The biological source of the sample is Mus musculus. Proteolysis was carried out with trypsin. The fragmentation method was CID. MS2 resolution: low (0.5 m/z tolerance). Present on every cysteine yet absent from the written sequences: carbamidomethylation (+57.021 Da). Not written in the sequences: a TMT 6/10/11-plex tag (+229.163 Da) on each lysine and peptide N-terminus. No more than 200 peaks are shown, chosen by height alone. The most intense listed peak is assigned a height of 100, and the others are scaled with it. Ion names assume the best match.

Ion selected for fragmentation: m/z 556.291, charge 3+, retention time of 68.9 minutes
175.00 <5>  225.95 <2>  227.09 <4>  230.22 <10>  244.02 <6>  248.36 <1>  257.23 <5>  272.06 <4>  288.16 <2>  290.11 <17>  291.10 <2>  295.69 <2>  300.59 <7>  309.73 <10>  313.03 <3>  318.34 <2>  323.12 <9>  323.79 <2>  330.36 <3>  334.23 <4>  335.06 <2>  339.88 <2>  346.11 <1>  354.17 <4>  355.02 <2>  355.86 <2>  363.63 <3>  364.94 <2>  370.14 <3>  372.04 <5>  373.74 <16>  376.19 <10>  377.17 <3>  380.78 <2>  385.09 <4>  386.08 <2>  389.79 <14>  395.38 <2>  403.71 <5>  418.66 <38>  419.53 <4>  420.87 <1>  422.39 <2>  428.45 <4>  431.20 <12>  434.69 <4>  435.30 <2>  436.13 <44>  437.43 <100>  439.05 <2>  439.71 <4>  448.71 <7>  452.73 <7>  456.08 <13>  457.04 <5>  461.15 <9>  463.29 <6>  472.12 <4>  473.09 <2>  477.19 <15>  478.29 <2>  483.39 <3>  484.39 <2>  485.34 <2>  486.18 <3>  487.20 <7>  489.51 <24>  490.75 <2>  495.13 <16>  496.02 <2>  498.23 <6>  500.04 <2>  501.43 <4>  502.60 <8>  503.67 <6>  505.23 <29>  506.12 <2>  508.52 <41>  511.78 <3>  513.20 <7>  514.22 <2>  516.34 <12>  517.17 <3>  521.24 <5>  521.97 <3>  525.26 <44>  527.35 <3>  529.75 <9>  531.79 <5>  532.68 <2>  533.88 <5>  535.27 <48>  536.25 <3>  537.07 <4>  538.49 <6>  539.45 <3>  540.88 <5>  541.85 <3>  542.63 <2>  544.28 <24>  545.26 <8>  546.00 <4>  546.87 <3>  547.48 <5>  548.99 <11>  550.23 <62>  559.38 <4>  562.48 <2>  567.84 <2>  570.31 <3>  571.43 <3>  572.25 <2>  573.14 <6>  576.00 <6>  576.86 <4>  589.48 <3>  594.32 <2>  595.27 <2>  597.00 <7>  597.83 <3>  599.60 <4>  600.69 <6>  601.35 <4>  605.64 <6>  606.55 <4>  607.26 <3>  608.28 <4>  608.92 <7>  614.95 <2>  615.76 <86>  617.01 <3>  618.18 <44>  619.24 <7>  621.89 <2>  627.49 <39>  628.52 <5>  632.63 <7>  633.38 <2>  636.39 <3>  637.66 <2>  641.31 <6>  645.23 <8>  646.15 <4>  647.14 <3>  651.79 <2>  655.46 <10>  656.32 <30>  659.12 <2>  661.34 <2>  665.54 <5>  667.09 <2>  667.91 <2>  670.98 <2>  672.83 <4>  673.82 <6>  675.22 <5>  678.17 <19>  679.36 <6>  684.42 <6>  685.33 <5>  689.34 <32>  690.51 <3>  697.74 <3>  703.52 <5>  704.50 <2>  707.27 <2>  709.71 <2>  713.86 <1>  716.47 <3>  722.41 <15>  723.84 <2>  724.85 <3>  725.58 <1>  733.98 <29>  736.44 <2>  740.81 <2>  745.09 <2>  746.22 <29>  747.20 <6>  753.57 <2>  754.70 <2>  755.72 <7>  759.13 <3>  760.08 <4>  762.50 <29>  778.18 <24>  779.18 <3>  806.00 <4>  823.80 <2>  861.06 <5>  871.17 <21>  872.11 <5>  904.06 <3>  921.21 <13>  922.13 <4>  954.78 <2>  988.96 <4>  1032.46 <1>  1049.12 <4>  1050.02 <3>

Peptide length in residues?
A total of 12 residues.

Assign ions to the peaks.
175.00 -> y1, 290.11 -> y2, 437.43 -> y3, 550.23 -> y4, 678.17 -> y5, 921.21 -> y7, 461.15 -> y7(2+), 525.26 -> y8(2+), 505.23 -> b3, 618.18 -> b4, 309.73 -> b4(2+), 746.22 -> b5, 431.20 -> b6(2+), 495.13 -> b7(2+), 615.76 -> b9(2+), 689.34 -> b10(2+), 516.34 -> y8-H2O(2+), 376.19 -> a2, 477.19 -> a3, 506.12 -> b3 isotope, 619.24 -> b4 isotope, 679.36 -> y5 isotope, 747.20 -> b5 isotope, 922.13 -> y7 isotope

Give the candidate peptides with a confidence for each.
SSTIQDQQLFDR [near certain, 99%]

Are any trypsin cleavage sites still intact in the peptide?
None were missed.

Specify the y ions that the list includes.
y1, y2, y3, y4, y5, y7 and y8.

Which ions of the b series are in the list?
b3, b4, b5, b6, b7, b9 and b10.

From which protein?
Actin-binding protein WASF1 (Wasf1, Q8R5H6), residues 103 to 114.